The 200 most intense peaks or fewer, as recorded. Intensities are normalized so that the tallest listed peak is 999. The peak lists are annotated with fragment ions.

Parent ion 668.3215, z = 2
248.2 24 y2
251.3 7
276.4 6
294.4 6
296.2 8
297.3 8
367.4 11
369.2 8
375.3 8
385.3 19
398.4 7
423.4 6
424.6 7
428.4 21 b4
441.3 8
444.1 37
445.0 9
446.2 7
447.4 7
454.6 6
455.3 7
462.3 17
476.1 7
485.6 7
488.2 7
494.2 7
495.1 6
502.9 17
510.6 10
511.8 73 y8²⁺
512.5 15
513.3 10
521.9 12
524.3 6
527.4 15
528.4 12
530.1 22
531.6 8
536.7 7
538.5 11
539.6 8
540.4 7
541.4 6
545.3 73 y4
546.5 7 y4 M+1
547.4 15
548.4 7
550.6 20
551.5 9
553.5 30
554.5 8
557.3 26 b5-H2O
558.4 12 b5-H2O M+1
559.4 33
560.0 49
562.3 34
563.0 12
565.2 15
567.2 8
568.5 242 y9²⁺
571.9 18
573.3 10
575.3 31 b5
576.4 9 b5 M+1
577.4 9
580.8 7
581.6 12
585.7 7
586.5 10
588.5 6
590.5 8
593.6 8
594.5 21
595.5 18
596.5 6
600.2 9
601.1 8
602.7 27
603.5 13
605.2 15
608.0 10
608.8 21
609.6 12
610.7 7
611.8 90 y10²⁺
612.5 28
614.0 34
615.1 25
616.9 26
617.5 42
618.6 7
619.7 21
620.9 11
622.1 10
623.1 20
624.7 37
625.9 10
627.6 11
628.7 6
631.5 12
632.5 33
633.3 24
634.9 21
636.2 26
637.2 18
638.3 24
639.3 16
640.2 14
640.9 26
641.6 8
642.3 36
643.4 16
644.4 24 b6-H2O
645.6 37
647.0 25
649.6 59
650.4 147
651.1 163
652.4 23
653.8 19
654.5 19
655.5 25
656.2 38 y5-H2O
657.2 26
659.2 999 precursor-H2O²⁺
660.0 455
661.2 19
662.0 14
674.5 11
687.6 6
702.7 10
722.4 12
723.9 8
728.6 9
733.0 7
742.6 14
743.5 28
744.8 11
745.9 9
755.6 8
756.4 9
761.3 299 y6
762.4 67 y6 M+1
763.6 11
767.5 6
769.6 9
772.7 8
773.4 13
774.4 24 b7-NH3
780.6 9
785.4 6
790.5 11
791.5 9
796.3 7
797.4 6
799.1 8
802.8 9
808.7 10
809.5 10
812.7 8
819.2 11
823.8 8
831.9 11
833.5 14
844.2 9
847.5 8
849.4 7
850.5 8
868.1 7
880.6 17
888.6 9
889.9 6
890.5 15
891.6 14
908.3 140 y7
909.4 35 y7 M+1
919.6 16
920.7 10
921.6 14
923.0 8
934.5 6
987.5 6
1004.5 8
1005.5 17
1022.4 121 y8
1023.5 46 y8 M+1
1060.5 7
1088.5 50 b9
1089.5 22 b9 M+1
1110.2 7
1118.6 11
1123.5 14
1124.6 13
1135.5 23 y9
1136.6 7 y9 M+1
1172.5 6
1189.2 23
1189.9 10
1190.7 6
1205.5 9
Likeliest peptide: LSLNFSEC[Carbamidomethyl]HTK
Conf.: 99%
Theoretical neutral mass: 1334.6289 Da | Precursor mass error: -0.3 ppm | Backbone bonds with an ion: 7 of 10 | Protein's organism: Homo sapiens | Neutral mass: 1334.628 Da | Stretches of unproven order: S6-E7, C8-H9, T10-K11

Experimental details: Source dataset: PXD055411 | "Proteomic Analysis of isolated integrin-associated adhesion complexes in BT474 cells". The sample under study is from Homo sapiens. Recorded for this sample: strain: BT474; material: isolated integrin-associated adhesion complexes. MS instrument: LTQ FT. Expect fragment mass errors of up to 0.5 m/z.